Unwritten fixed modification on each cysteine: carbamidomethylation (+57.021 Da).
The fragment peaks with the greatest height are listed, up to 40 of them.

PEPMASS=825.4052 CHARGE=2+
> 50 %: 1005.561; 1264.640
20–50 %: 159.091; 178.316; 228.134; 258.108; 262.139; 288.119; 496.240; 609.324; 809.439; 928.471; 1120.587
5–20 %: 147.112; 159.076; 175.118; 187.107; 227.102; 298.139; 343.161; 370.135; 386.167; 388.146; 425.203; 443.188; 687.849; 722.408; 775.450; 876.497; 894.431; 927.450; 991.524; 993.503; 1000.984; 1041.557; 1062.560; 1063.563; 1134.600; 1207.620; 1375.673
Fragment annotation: y9 (1005.561), y12 (1264.640), y4 (496.240), y7 (809.439), b2 (258.108), y10 (1120.587), int. VQ (228.134), y5 (609.324), y2 (262.139), y11 (1207.620), y3 (425.203), int. QGSD (388.146), b4 (443.188), y13-NH3 (1375.673), int. VS (187.107), y6 (722.408), y13-H2O^2+ (687.849), y1 (147.112), b3 (386.167)
Peptide call: [Carbamyl]-DVQGSDPVSLIAYDK - very likely, 85%
Chemical formula: C71H112N18O27
Error: +0.9 ppm
Share of listed intensity explained: 64%
Neutral mass: 1648.796 Da

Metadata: Conditions of this sample: organism: Homo sapiens; method: Orbitrap Fusion Lumos, trypsin digest, EThcD. Proteins were cut into peptides with trypsin. Fragmentation method: HCD.